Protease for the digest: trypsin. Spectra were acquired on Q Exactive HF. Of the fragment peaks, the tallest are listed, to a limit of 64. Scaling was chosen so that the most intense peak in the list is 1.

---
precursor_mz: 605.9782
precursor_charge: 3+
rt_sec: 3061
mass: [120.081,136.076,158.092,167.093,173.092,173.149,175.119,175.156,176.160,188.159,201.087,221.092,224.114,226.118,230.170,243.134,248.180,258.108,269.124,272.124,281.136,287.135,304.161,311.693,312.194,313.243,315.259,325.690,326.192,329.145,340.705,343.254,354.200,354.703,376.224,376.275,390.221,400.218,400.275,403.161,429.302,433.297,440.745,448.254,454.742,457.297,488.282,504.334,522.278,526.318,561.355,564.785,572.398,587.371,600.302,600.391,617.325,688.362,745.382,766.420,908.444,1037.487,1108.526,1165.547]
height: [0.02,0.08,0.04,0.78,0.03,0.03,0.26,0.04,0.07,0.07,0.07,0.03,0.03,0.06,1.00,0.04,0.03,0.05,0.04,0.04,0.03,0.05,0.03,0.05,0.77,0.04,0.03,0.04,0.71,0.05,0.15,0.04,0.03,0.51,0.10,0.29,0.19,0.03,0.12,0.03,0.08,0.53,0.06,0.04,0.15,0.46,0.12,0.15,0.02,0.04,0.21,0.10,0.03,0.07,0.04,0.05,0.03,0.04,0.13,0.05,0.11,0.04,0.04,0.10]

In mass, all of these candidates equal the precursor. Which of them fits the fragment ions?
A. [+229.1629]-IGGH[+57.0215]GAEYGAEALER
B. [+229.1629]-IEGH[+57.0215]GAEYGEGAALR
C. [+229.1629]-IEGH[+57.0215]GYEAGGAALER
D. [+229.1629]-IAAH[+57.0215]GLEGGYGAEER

A
The matched b and y ions number 19 for A, 2 for B, 4 for C and 4 for D.

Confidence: 90%
Ions assigned:
intact tag: 230.170
b4++: 326.192
b5++: 354.703
b3+: 457.297
y1+: 175.119
b6++: 390.221
b7++: 454.742
y7+: 745.382
b2+: 400.275
y4+: 488.282
y8+: 908.444
y11+: 1165.547
b9++: 564.785
a3+: 429.302
imm Y: 136.076
internal AE: 201.087
internal GAEA: 329.145
internal GAE: 258.108
y2-NH3+: 287.135
internal AEA: 272.124
y1-NH3+: 158.092
y9+: 1037.487
b1+: 343.254
internal LE: 243.134
b10++: 600.302
y10+: 1108.526
y6+: 688.362
internal AE-CO: 173.092
a1+: 315.259
y5+: 617.325
internal YG: 221.092
y2+: 304.161
y3-NH3+: 400.218